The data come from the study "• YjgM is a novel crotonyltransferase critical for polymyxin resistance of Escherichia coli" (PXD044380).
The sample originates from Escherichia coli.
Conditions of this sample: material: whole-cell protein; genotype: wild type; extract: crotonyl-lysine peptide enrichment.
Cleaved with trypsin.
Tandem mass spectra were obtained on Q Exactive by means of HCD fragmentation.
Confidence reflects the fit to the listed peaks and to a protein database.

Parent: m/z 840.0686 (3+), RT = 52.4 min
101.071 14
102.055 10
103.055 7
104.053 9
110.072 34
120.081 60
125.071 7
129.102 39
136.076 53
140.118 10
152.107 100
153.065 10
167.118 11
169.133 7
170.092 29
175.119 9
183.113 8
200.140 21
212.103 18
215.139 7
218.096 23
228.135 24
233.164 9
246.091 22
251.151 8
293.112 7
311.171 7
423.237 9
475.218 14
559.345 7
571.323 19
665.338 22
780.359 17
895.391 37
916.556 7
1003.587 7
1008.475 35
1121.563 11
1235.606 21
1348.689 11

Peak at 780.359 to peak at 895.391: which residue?
The residue matching the gap of 115.032 is aspartate (D), residue mass 115.027.

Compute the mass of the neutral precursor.
From (m/z − 1.00728) × 3 we get 2517.184 Da.

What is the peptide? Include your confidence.
NMSTYVDYK[Crotonyl]INLLDDNQFTR (confidence 0.99)

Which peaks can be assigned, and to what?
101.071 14 immonium Q
102.055 10 n/a
103.055 7 n/a
104.053 9 immonium M
110.072 34 n/a
120.081 60 immonium F
125.071 7 n/a
129.102 39 n/a
136.076 53 immonium Y
140.118 10 n/a
152.107 100 n/a
153.065 10 n/a
167.118 11 n/a
169.133 7 n/a
170.092 29 n/a
175.119 9 y1
183.113 8 n/a
200.140 21 int IN-CO
212.103 18 n/a
215.139 7 n/a
218.096 23 a2
228.135 24 int IN
233.164 9 n/a
246.091 22 b2
251.151 8 n/a
293.112 7 n/a
311.171 7 n/a
423.237 9 y3
475.218 14 int DYK[Crotonyl]
559.345 7 n/a
571.323 19 n/a
665.338 22 y5
780.359 17 y6
895.391 37 y7
916.556 7 n/a
1003.587 7 n/a
1008.475 35 y8
1121.563 11 y9
1235.606 21 y10
1348.689 11 y11